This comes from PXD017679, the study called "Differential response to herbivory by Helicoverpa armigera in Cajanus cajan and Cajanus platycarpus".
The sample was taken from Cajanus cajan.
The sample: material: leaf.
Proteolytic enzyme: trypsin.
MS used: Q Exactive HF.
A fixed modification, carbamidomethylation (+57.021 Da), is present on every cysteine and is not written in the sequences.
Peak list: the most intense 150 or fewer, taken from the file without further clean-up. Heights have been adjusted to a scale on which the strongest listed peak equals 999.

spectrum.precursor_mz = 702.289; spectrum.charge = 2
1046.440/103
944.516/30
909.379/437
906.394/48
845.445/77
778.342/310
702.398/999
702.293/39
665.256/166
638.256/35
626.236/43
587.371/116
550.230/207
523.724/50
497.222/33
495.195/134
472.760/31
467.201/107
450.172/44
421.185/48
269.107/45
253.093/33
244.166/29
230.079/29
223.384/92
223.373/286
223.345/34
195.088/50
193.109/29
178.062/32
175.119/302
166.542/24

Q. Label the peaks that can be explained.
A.
175.119 y1
230.079 int ND
253.093 int DH
269.107 int HM
421.185 y3
467.201 a5
495.195 b5
497.222 int DHML
523.724 y8++
550.230 y4
626.236 b6
638.256 y10++
665.256 y5
702.293 precursor++
778.342 y6
909.379 y7
1046.440 y8

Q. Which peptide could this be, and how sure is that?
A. GANDHMLDEMDR [high]

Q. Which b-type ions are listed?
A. b5 and b6.

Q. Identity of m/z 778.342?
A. m/z 778.342 is assigned as y6, that is, the last 6 residues (LDEMDR), charge 1+.

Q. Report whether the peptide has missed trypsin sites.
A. Zero missed sites.